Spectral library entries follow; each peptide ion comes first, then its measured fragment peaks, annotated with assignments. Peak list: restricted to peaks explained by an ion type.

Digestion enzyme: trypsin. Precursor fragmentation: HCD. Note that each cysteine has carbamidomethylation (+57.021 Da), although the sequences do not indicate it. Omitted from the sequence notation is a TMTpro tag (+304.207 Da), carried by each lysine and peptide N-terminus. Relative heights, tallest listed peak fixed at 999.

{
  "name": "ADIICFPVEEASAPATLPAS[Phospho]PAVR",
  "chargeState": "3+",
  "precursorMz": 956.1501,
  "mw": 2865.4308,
  "msms": [[120.080, 261, "imm(F)"], [141.101, 36, "AP-CO internal"], [169.096, 104, "AP internal"], [169.132, 192, "PV-CO internal"], [175.118, 119, "y1"], [197.127, 151, "PV internal"], [229.116, 34, "DI internal"], [241.080, 53, "EE-H2O internal"], [252.133, 191, "PAT-H2O internal"], [259.091, 103, "EE internal"], [270.143, 104, "PAT internal"], [326.169, 418, "PVE internal"], [330.128, 40, "EEA internal"], [376.249, 56, "b1"], [389.185, 39, "y7(2+)"], [442.275, 514, "y4"], [455.211, 312, "PVEE internal"], [473.237, 57, "FPVE internal"], [491.276, 272, "b2"], [504.225, 58, "CFPV internal"], [511.296, 62, "y5-H3PO4"], [526.247, 62, "PVEEA internal"], [604.359, 417, "b3"], [609.272, 43, "y5"], [679.384, 567, "y7-H3PO4"], [717.443, 638, "b4"], [777.361, 300, "y7"], [792.467, 105, "y8-H3PO4"], [849.477, 56, "a5"], [877.471, 754, "b5"], [893.513, 126, "y9-H3PO4"], [991.489, 55, "y9"], [996.545, 152, "a6"], [1024.540, 999, "b6"], [1061.603, 948, "y11-H3PO4"], [1062.528, 64, "y10"], [1121.592, 73, "b7"], [1132.641, 47, "y12-H3PO4"], [1159.579, 260, "y11"], [1219.672, 115, "y13-H3PO4"], [1220.664, 259, "b8"], [1230.617, 48, "y12"], [1290.710, 72, "y14-H3PO4"]]
}
Confidence in the match: 0.99

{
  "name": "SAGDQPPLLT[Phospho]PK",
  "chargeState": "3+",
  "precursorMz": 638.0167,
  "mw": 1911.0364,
  "msms": [[101.070, 17, "imm(Q)"], [167.117, 13, "PP-CO internal"], [173.054, 18, "GD internal"], [183.148, 16, "PL-CO internal"], [195.111, 13, "PP internal"], [211.143, 15, "PL internal"], [244.091, 28, "DQ internal"], [274.688, 105, "y2(2+)"], [295.103, 18, "LT[Phospho] internal"], [305.212, 44, "intact tag"], [308.195, 91, "PPL internal"], [316.206, 38, "y3-H3PO4(2+)"], [372.749, 98, "y4-H3PO4(2+)"], [392.244, 59, "b1"], [421.278, 27, "PPLL internal"], [445.270, 11, "b2-H2O"], [451.317, 177, "y1"], [463.281, 70, "b2"], [477.816, 47, "y6-H3PO4(2+)"], [520.302, 76, "b3"], [526.342, 322, "y7-H3PO4(2+)"], [548.370, 625, "y2"], [575.331, 185, "y7(2+)"], [605.357, 43, "prec-H3PO4(3+)"], [631.406, 206, "y3-H3PO4"], [635.328, 361, "b4"], [711.374, 16, "y3-H2O"], [729.382, 15, "y3"], [735.391, 100, "a5"], [744.489, 141, "y4-H3PO4"], [745.375, 44, "b5-H2O"], [746.362, 27, "b5-NH3"], [763.386, 999, "b5"], [842.466, 16, "y4"], [857.572, 33, "y5-H3PO4"], [860.438, 23, "b6"], [954.624, 145, "y6-H3PO4"], [1042.578, 21, "a8"], [1051.677, 28, "y7-H3PO4"], [1052.599, 21, "y6"], [1070.573, 67, "b8"], [1183.655, 10, "b9"], [1266.692, 13, "b10-H3PO4"]]
}
Confidence in the match: 0.99